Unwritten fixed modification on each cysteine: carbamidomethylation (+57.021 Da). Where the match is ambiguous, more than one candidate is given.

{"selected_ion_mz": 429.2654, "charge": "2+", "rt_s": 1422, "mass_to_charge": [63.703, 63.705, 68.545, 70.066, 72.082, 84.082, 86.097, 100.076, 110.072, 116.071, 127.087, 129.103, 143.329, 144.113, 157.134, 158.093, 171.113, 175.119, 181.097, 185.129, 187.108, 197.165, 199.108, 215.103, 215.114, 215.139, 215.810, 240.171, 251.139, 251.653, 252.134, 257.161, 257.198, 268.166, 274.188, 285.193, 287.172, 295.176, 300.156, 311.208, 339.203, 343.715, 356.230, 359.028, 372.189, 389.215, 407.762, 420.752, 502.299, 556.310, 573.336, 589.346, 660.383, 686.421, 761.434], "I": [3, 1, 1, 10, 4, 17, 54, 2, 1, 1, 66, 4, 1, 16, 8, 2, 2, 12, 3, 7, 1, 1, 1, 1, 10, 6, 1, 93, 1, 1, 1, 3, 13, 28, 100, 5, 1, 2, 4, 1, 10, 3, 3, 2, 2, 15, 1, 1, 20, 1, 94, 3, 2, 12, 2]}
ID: K[Carbamyl]LAIDVR
Estimated confidence: 0.90
Mods: carbamylation on K1
Formula: C37H68N12O11
Error: +3.7 ppm
Backbone bonds with an ion: 6 of 6
Residues whose order the peaks leave open: none
Identified fragments:
immonium V 72.082
immonium L/I 86.097
a1 144.113
internal-LA-CO 157.134
y1-NH3 158.093
y1 175.119
internal-LA 185.129
internal-DV-CO 187.108
internal-DV 215.103
y4(2+) 251.653
y2-NH3 257.161
a2 257.198
b2-NH3 268.166
y2 274.188
b2 285.193
y5(2+) 287.172
internal-AID 300.156
b3-NH3 339.203
y6(2+) 343.715
b3 356.230
y3-NH3 372.189
y3 389.215
prec-NH3(2+) 420.752
y4 502.299
y5-NH3 556.310
y5 573.336
y6 686.421

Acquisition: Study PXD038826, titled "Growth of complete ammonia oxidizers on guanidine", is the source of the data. Material from Candidatus Nitrospira inopinata was analysed. The enzyme used for digestion was trypsin. Measured on Q Exactive HF (HCD).